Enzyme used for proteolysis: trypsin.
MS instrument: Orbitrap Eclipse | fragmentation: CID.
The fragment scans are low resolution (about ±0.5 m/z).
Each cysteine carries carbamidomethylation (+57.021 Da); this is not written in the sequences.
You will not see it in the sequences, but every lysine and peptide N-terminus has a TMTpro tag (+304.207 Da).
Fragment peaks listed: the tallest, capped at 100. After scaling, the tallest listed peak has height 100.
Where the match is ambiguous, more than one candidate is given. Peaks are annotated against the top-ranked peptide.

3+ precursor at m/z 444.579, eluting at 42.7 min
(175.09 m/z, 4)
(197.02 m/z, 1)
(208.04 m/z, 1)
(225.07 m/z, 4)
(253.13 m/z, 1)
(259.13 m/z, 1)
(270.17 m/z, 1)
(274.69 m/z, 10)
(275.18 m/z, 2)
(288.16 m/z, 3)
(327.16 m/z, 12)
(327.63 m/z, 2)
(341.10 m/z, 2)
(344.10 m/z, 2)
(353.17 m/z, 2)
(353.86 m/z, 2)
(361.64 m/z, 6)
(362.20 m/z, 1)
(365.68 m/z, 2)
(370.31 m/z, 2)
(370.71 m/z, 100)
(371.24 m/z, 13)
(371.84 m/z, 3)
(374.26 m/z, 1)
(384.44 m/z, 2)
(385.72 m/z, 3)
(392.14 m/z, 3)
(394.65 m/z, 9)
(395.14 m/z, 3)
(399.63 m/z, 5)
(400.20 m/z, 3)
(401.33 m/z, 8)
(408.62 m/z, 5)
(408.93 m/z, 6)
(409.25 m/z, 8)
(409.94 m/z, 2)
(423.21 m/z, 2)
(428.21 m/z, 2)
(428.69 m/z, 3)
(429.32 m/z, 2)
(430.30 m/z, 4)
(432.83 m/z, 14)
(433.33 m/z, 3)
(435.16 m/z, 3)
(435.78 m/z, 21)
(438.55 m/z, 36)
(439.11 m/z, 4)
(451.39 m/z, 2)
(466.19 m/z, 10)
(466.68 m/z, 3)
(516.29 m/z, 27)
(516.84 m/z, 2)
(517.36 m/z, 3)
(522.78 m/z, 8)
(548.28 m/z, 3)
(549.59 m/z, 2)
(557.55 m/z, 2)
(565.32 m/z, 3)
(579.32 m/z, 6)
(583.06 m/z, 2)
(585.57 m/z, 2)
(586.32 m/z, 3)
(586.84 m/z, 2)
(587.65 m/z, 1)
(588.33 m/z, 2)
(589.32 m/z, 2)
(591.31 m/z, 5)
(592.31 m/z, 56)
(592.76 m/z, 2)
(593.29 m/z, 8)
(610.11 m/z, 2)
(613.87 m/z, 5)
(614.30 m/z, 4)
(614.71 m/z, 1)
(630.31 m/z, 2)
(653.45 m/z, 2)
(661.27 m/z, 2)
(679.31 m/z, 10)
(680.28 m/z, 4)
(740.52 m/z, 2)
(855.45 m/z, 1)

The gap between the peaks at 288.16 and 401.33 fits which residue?
That is a gap of 113.17, so it matches leucine or isoleucine (L/I) (residue mass 113.08).

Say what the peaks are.
  175.09 y1
  288.16 y2
  327.16 y5(2+)
  370.71 y6(2+)
  401.33 y3
  428.21 y7(2+)
  438.55 precursor-H2O(3+)
  466.19 b6(2+)
  516.29 y4
  522.78 b7(2+)
  579.32 b8(2+)
  592.31 b3
  653.45 y5
  679.31 b4
  680.28 b4 M+1

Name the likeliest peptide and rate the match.
TADSHDLIR
Conf.: 99%